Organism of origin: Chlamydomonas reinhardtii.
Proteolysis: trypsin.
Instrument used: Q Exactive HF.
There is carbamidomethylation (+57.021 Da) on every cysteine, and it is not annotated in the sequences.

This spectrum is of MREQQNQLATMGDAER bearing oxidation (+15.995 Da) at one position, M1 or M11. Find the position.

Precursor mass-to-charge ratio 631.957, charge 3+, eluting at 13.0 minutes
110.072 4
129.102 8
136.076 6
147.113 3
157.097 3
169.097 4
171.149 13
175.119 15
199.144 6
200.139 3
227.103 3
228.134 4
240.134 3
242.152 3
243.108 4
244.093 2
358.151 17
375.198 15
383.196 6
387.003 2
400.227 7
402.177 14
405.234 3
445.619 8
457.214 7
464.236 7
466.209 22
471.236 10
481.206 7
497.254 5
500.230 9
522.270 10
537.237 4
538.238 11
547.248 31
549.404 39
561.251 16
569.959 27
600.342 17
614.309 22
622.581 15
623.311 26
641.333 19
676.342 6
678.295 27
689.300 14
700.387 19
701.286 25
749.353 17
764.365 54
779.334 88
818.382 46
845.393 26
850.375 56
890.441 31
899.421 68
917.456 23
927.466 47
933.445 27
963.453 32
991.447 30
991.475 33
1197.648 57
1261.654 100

It is M1, and not M11, that fits y7 at 779.334, y8 at 850.375 and y9 at 963.453. The position is M1, as in M[+15.9949]REQQNQLATMGDAER.

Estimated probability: 0.99
Marked peaks:
175.119 y1
244.093 int GDA
375.198 y3
402.177 b6²⁺
466.209 b7²⁺
547.248 y5
561.251 b4
678.295 y6
689.300 b5
779.334 y7
850.375 y8
963.453 y9